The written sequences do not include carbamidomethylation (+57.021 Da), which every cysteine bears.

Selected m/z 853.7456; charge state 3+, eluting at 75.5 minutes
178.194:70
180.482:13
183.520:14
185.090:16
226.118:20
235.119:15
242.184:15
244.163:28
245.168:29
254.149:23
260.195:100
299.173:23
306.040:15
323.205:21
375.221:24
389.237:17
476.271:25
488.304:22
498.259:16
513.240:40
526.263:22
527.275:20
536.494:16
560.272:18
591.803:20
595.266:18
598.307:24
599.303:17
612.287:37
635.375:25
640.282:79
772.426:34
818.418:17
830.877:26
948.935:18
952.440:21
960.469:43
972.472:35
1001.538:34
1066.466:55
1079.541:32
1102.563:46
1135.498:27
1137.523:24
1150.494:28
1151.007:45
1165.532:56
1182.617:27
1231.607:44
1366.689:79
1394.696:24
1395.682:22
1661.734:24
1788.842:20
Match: VSGMQHPGSAGGVYETTQHFIDIK
Probability: 0.90
Modifications: none; Elemental formula: C112H171N31O36S; Precursor mass error: -2.9 ppm; Bonds covered: 9 of 23; Source protein: Protein ERGIC-53 (LMAN1, P49257); Organism: Homo sapiens; Observed mass: 2558.215 Da; Specificity: one end was not made by the enzyme
Marked peaks:
260.195 y2
375.221 y3
488.304 y4
635.375 y5
772.426 y6
1001.538 y8
1394.696 y11
960.469 y18^2
640.282 b6
1066.466 b12
1165.532 b13
242.184 y2-H2O
226.118 b3-H2O
612.287 a6
513.240 int(HFID)

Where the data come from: The material is from Homo sapiens. Sample conditions: material: retinal pigment epithelium, organelle-enriched fraction; clinical group: no AMD (Minnesota Grading System stage 1). Digestion of the proteins employed trypsin. MS/MS acquired on Orbitrap Fusion Lumos.